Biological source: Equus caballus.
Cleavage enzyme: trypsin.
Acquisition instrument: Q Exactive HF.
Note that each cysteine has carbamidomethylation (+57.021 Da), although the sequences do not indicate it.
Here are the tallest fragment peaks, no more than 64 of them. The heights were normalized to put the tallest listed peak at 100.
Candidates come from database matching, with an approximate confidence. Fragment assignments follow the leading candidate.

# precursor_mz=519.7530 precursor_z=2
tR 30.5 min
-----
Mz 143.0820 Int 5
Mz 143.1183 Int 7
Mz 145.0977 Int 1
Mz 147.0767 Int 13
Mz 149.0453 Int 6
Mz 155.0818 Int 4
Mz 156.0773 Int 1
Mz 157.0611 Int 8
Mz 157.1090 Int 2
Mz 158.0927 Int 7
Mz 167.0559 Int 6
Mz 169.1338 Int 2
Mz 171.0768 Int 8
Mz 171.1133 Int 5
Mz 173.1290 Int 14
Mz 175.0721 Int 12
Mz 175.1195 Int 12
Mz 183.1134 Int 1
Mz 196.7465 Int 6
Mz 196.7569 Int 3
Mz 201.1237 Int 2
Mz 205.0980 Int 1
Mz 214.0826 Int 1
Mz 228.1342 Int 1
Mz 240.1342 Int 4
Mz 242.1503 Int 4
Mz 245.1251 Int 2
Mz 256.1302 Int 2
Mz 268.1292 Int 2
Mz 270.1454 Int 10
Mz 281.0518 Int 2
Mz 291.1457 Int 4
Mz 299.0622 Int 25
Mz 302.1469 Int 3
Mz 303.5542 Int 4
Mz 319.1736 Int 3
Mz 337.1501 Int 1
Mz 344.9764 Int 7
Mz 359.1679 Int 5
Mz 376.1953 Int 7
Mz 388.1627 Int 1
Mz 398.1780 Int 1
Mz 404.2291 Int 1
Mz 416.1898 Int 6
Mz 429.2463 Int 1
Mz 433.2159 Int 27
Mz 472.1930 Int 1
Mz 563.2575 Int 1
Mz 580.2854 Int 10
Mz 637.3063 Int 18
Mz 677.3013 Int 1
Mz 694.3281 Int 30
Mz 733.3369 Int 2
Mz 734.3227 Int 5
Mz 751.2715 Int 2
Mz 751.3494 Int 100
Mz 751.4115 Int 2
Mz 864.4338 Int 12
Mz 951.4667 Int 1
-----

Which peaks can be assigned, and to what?
y1 (175.1195), y3 (319.1736), y4 (376.1953), y5 (433.2159), y6 (580.2854), y7 (637.3063), y8 (694.3281), y9 (751.3494), y10 (864.4338), y11 (951.4667), b2 (175.0721), y1-H2O (157.1090), y1-NH3 (158.0927), y2-NH3 (245.1251), y3-NH3 (302.1469), y4-NH3 (359.1679), y5-NH3 (416.1898), y6-NH3 (563.2575), y8-NH3 (677.3013), y9-H2O (733.3369), y9-NH3 (734.3227), b2-H2O (157.0611), b3-H2O (270.1454), a2 (147.0767), internal LG-CO (143.1183), internal LG (171.1133), internal SL-CO (173.1290), internal SL-H2O (183.1134), internal SL (201.1237), internal GF (205.0980), internal LGG (228.1342)

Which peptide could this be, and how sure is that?
SSLGGGFGGGSR (99%)

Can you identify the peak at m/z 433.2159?
Assignment for m/z 433.2159: y5, i.e. the last 5 residues (GGGSR), charge 1+.

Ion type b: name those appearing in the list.
b2.